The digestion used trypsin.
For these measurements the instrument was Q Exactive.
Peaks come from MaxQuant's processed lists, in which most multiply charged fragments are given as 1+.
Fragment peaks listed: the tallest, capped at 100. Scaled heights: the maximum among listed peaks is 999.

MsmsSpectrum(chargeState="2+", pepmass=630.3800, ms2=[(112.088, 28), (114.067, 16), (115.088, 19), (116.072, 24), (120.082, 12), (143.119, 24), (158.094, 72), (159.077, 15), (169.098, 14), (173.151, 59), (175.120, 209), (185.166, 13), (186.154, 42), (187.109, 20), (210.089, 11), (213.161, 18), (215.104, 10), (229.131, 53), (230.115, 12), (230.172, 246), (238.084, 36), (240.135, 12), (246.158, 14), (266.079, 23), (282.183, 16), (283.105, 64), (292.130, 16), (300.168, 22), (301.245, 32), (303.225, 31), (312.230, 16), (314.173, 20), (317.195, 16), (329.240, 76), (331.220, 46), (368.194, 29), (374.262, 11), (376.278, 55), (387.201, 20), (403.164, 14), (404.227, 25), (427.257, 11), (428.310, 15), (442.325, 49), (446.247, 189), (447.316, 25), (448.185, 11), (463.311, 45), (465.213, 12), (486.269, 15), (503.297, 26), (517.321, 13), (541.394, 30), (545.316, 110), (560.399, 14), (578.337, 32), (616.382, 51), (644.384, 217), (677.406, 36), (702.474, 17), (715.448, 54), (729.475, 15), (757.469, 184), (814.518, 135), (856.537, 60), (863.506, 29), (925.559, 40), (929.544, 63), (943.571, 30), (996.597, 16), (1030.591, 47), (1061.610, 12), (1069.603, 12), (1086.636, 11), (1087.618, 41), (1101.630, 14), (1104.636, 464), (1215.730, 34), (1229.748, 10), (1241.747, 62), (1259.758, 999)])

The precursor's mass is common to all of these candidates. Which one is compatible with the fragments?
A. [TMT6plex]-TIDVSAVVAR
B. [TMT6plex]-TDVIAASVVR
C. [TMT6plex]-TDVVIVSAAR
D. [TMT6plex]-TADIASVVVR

C: [TMT6plex]-TDVVIVSAAR. Matched fragment ions of the b and y series: 4 for A, 7 for B, 16 for C and 3 for D.

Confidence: 99%
Ion assignments: 175.120 y1; 246.158 y2; 317.195 y3; 404.227 y4; 503.297 y5; 616.382 y6; 715.448 y7; 814.518 y8; 929.544 y9; 331.220 b1; 446.247 b2; 545.316 b3; 644.384 b4; 757.469 b5; 856.537 b6; 943.571 b7; 158.094 y1-NH3; 229.131 y2-NH3; 300.168 y3-NH3; 387.201 y4-NH3; 486.269 y5-NH3; 925.559 b7-H2O; 996.597 b8-H2O; 303.225 a1; 517.321 a3; 729.475 a5; 1259.758 precursor; 230.115 int. SAA; 312.230 int. VVI; 314.173 int. DVV; 427.257 int. DVVI; 112.088 immonium R-NH3; 230.172 cleaved tag